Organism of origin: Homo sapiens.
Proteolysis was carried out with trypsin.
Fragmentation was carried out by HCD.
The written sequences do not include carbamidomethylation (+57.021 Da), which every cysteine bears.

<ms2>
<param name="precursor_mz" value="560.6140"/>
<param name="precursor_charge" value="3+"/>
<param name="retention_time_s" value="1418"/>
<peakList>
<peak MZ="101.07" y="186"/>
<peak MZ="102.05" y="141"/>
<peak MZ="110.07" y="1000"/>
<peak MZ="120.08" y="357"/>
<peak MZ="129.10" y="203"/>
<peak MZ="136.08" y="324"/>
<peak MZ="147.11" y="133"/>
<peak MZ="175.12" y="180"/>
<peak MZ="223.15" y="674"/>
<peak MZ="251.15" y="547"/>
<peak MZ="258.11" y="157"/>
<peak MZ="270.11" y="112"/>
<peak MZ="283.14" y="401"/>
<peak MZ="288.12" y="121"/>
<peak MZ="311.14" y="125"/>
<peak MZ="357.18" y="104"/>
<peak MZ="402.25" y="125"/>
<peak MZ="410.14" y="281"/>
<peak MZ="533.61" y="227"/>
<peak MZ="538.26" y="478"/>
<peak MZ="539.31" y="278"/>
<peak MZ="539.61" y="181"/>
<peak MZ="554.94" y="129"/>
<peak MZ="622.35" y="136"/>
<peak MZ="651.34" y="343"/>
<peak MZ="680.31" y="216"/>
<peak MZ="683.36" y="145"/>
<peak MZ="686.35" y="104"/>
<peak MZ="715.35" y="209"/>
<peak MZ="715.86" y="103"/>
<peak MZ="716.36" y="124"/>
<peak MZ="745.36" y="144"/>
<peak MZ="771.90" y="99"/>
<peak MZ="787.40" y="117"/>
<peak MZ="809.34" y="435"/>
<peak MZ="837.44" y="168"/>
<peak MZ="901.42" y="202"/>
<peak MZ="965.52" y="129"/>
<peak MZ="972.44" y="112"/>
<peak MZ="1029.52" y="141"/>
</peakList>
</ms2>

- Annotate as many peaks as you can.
  101.07 Imm-Q, 102.05 Imm-E, 110.07 Imm-H, 175.12 y1, 223.15 a2, 251.15 b2, 270.11 int(GTE-H2O), 288.12 int(GTE), 402.25 y3, 538.26 b5, 539.31 y4, 554.94 prec-NH3^3+, 651.34 b6, 686.35 y5, 715.35 y12^2+, 771.90 y13^2+, 837.44 y7-CH4SO, 901.42 y7

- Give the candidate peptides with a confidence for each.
  HLGTEIQNTM(ox)HNIR
Confidence in the match: secure, 99%

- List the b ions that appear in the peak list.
  b2, b5 and b6.

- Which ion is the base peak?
  For m/z 110.07, the assignment is Imm-H: the immonium ion of histidine.